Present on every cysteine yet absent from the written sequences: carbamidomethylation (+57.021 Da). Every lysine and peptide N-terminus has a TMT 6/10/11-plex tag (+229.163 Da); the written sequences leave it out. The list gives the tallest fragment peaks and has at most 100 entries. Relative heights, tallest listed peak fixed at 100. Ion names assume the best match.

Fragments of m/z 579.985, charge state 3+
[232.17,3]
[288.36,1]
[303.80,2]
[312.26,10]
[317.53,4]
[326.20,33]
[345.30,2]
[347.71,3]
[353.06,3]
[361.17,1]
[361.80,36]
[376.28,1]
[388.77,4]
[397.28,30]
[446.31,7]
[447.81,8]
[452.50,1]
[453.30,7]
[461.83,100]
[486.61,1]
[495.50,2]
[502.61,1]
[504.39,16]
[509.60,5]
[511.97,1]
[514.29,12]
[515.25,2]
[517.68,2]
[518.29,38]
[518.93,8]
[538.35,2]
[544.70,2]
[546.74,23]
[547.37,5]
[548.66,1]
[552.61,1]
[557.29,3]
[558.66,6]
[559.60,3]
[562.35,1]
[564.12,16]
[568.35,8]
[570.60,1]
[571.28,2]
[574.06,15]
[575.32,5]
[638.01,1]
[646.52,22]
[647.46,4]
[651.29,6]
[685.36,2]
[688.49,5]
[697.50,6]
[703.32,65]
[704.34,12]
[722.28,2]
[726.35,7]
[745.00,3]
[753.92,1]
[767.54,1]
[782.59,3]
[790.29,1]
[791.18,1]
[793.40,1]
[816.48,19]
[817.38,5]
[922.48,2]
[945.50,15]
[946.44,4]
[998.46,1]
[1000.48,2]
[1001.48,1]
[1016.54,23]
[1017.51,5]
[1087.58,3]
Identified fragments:
y2	232.17
b4^2	326.20
y3	345.30
b5^2	361.80
b6^2	397.28
y4	446.31
b7^2	461.83
b3	514.29
b3 iso1	515.25
b8^2	518.29
b9^2	546.74
y5-18	557.29
y5	575.32
y6 or b11^2	646.52
b4	651.29
b12-18^2	688.49
b12^2	697.50
y7	703.32
y7 iso1	704.34
b5	722.28
b13-18^2	745.00
b14^2	782.59
y8	816.48
y8 iso1	817.38
b7	922.48
y9	945.50
y9 iso1	946.44
y10	1016.54
y10 iso1	1017.51
y11	1087.58
Match: IGNHAAEIGAETIGR (0.99)
From protein: Alpha globin (Hba-a3, A0A9K3Y8D0) | Residues: 18-32 | Species: Rattus norvegicus | Observed mass: 1736.933 Da | Residues whose order the peaks leave open: I1-N3

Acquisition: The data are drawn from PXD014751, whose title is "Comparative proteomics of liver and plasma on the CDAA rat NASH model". The sample is from Rattus norvegicus. Sample conditions: strain: Han Wistar (RjHan:WI); time: 12 weeks on diet; diet: CDAA and CSAA animals mixed in one TMT plex. The protease used was trypsin. The instrument in this experiment was Orbitrap Fusion Lumos; ions were fragmented by CID. Fragment tolerance: 0.5 m/z.